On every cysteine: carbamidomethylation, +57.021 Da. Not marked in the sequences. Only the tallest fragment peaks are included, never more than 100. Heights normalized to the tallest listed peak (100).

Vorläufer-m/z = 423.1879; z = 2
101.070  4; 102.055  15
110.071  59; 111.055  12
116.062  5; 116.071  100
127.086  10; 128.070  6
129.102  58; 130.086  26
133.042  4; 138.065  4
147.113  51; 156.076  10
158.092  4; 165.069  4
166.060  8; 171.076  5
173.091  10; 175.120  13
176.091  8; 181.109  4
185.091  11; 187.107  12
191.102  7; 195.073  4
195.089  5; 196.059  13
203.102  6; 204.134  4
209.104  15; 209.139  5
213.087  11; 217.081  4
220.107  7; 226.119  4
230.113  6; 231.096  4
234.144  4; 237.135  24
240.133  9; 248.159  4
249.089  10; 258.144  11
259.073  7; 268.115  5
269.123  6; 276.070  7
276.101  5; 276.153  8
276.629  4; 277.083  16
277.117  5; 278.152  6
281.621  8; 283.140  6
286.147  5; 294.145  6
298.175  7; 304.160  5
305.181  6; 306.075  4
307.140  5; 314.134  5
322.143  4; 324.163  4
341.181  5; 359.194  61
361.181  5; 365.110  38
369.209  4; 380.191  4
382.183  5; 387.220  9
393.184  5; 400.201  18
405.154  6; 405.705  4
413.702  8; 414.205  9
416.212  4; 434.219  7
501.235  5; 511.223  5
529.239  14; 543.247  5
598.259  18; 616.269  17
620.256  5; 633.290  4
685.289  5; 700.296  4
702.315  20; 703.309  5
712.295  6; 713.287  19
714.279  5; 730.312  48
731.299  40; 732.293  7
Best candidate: ERNESNP
ID confidence: 90%
Also possible: none
Chemical formula: C32H52N12O15; Mass error: -7.4 ppm; Share of listed intensity explained: 27%; Source protein: EPM2A-interacting protein 1 (EPM2AIP1, Q7L775); Taxon: Homo sapiens; Observed mass: 844.361 Da; Order not fixed by the main ion series: E1-R2
Annotated peaks: 102.055 = a1+ | 116.071 = y1+ | 213.087 = y2-NH3+ | 230.113 = y2+ | 269.123 = b2-NH3+ | 286.147 = b2+ | 382.183 = b3-H2O+ | 400.201 = b3+ | 511.223 = b4-H2O+ | 529.239 = b4+ | 598.259 = b5-H2O+ | 616.269 = b5+ | 702.315 = a6+ | 712.295 = b6-H2O+ | 713.287 = b6-NH3+ | 730.312 = b6+

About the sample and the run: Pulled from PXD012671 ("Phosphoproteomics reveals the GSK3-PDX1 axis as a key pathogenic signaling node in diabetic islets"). Species listed for the study: Homo sapiens and Mus musculus. The sample: material: pancreatic islets. Digestion: trypsin. Which instrument and fragmentation? Q Exactive and HCD.